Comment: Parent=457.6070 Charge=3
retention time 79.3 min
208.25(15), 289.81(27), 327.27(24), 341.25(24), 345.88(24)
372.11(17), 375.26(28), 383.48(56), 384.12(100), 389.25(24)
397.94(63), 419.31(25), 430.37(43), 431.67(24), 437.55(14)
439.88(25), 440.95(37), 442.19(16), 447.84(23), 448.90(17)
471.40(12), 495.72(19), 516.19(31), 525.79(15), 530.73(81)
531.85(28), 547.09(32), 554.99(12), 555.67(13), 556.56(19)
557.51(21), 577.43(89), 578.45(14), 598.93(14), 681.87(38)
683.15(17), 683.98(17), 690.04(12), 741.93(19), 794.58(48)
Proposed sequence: TLHTDILFGLIK
Confidence: 50%
Not ruled out: none in contention
Measured neutral mass: 1369.799 Da
Fragment annotation:
208.25(15) ?, 289.81(27) ?, 327.27(24) ?, 341.25(24) b6^2, 345.88(24) y6^2
372.11(17) ?, 375.26(28) ?, 383.48(56) ?, 384.12(100) ?, 389.25(24) ?
397.94(63) b7^2, 419.31(25) ?, 430.37(43) y4, 431.67(24) ?, 437.55(14) ?
439.88(25) ?, 440.95(37) ?, 442.19(16) ?, 447.84(23) ?, 448.90(17) ?
471.40(12) b8^2, 495.72(19) ?, 516.19(31) ?, 525.79(15) ?, 530.73(81) ?
531.85(28) ?, 547.09(32) ?, 554.99(12) ?, 555.67(13) ?, 556.56(19) b10^2
557.51(21) ?, 577.43(89) y5, 578.45(14) y5 iso1, 598.93(14) ?, 681.87(38) ?
683.15(17) ?, 683.98(17) ?, 690.04(12) ?, 741.93(19) ?, 794.58(48) b7

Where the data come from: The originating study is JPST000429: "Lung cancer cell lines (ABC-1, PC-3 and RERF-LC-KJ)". The sample under study is from Homo sapiens. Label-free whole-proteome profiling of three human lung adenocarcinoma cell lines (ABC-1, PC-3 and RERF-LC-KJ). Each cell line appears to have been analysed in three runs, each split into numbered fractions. Sample conditions: strain: PC-3; material: cells; health: lung adenocarcinoma. Protein digestion was performed with trypsin. The peptide ions were fragmented by CID; the mass spectrometer was LTQ Orbitrap. The fragment scans are low resolution (about ±0.5 m/z).